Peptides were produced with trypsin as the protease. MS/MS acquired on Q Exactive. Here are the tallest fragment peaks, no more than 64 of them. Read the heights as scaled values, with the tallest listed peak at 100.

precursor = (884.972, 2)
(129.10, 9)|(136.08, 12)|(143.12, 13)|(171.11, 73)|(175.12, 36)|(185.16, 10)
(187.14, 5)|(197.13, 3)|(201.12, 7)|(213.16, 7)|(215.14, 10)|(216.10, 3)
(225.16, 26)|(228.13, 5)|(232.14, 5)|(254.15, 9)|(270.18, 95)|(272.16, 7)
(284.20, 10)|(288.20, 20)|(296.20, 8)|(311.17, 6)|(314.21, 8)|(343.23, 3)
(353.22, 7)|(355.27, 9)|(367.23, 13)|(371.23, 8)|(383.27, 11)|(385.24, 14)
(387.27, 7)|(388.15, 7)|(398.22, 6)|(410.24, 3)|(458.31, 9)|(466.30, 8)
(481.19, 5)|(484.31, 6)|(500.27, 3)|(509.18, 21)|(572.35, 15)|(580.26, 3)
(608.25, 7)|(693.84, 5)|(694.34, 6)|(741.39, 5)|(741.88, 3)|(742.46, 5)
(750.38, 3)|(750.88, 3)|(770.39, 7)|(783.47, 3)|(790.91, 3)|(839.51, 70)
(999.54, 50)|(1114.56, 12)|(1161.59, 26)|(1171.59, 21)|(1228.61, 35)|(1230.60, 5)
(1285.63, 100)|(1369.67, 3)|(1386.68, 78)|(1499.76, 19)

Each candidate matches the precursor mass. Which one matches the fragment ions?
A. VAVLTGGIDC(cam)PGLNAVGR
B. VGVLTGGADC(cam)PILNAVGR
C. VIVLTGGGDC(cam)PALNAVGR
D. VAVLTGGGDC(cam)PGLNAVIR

It is D, VAVLTGGGDC(cam)PGLNAVIR. b and y ions matched: 13 for A, 7 for B, 3 for C and 21 for D.

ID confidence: almost certain
Explained peaks: [(143.12, "a2"), (171.11, "b2"), (175.12, "y1"), (185.16, "internal-VL-CO"), (187.14, "internal-LT-CO"), (197.13, "internal-LT-H2O"), (213.16, "internal-VL"), (215.14, "internal-LT"), (216.10, "internal-TGG"), (228.13, "internal-LN"), (254.15, "internal-LTG-H2O"), (270.18, "b3"), (272.16, "internal-LTG"), (284.20, "internal-AVL"), (288.20, "y2"), (296.20, "internal-VLT-H2O"), (314.21, "internal-VLT"), (355.27, "a4"), (371.23, "internal-VLTG"), (383.27, "b4"), (385.24, "internal-AVLT"), (387.27, "y3"), (458.31, "y4"), (466.30, "b5-H2O"), (484.31, "b5"), (500.27, "y9^2"), (572.35, "y5"), (693.84, "y14^2"), (694.34, "y14^2 13C"), (741.88, "y15-NH3^2"), (742.46, "y7"), (750.38, "y15^2"), (750.88, "y15^2 13C"), (790.91, "y16-H2O^2"), (839.51, "y8"), (999.54, "y9"), (1114.56, "y10"), (1171.59, "y11"), (1228.61, "y12"), (1285.63, "y13"), (1386.68, "y14"), (1499.76, "y15")]